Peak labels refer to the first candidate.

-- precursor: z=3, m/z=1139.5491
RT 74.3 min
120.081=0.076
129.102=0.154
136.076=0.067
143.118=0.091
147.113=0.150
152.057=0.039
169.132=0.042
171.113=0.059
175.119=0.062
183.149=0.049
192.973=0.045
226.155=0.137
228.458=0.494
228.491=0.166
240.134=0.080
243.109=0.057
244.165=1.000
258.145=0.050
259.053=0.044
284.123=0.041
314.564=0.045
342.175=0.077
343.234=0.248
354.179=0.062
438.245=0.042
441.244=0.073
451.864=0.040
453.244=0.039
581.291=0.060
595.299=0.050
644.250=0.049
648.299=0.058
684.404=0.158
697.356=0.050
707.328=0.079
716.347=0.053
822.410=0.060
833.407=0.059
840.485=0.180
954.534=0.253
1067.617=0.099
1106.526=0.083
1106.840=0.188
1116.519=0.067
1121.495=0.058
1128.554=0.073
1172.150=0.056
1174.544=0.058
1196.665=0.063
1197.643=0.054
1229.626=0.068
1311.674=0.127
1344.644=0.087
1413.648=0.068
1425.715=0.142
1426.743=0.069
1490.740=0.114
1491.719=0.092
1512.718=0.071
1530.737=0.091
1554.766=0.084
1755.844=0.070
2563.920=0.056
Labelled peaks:
- y2+, 244.165
- y9+, 954.534
- y3+, 343.234
- y8+, 840.485
- y6+, 684.404
- y1-H2O+, 129.102
- y1+, 147.113
- y13+, 1425.715
- y2-H2O+, 226.155
- y12+, 1311.674
- y10+, 1067.617
- a2+, 143.118
- b15+, 1530.737
- b13+, 1344.644
- y14+, 1554.766
- b3-H2O+, 240.134
- b14-H2O++, 707.328
- internal VNQ, 342.175
- Imm-F, 120.081
- internal VNQV, 441.244
- b15-H2O+, 1512.718
- y16+, 1755.844
- b12+, 1229.626
- b14-H2O+, 1413.648
- b11+, 1116.519
- y11+, 1196.665
- b8+, 833.407
- b2+, 171.113
- b6+, 648.299
- internal NQ, 243.109
- b14++, 716.347
- b3+, 258.145
- internal GPE, 284.123
First choice: GLSFENGKGPELDSVMNSENDELNGVNQVVPK
Estimated confidence: 99%
Lower-ranked matches: none found
Chemical formula: C144H230N40O54S
Bond coverage: 21 of 31
Organism: Homo sapiens
Order taken from the database: G1-L2, F4-N6, G7-K8, G9-E11, N17-S18, G25-V26, N27-V29

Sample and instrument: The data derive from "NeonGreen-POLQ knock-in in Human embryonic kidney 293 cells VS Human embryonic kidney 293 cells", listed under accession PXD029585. The origin of the sample is Homo sapiens. Sample details: strain: HEK-293T; material: nuclear extract; extract: mNeonGreen-Trap immunoprecipitation. Protein cleavage by trypsin. Peptides were fragmented with HCD and the spectra were recorded on Orbitrap Exploris 480.